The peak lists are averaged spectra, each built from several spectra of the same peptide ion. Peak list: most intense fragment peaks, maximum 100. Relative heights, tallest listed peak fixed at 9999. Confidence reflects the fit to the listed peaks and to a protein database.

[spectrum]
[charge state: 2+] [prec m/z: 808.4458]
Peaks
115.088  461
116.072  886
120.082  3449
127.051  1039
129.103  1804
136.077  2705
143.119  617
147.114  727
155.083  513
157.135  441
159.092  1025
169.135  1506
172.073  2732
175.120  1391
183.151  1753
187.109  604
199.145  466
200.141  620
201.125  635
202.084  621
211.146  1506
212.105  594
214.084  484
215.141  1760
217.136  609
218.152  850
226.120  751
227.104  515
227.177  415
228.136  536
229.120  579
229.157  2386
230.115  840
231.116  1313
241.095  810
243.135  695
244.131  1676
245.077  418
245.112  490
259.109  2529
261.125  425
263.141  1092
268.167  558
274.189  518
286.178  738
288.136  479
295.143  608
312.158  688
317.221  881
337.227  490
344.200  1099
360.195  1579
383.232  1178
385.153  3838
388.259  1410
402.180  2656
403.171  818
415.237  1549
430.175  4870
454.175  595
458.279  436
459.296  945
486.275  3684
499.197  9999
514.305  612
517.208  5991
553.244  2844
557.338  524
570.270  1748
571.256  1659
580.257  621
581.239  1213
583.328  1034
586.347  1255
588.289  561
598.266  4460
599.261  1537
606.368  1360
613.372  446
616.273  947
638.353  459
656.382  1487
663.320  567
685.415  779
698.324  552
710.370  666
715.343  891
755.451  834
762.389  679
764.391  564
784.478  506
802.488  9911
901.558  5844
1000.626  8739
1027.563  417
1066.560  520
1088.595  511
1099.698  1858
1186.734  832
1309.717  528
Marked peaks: 147.114 = y(1)+; 218.152 = y(2)+; 317.221 = y(3)+; 388.259 = y(4)+; 459.296 = y(5)+; 606.368 = y(6)+; 802.488 = y(8)+; 901.558 = y(9)+; 1000.626 = y(10)+; 1099.698 = y(11)+; 1186.734 = y(12)+; 259.109 = b(2)+; 430.175 = b(4)+; 517.208 = b(5)+; 616.273 = b(6)+; 715.343 = b(7)+; 129.103 = y(1)-H2O+; 200.141 = y(2)-H2O+; 201.125 = y(2)-NH3+; 499.197 = b(5)-H2O+; 598.266 = b(6)-H2O+; 698.324 = b(7)-NH3+; 231.116 = a(2)+; 288.136 = a(3)+; 402.180 = a(4)+; 588.289 = a(6)+; 172.073 = int GN; 187.109 = int SV; 199.145 = int VV; 202.084 = int NS; 268.167 = int SVV-H2O; 286.178 = int SVV; 344.200 = int PVF; 415.237 = int PVFA; 486.275 = int PVFAA; 120.082 = immonium F; 599.261 = b(6)-H2O+ isotope
Likeliest peptide: Q[Gln->pyro-Glu]FGNSVVVPVFAAVAK
Confidence in the match: very strong, 99%
Could also be: none
Modified residues: cyclisation to pyroglutamate on Q1
Matched intensity: 60%
Cleavages seen: 12 of 15

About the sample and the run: The sample was obtained from Escherichia coli. Fragmentation was carried out by HCD.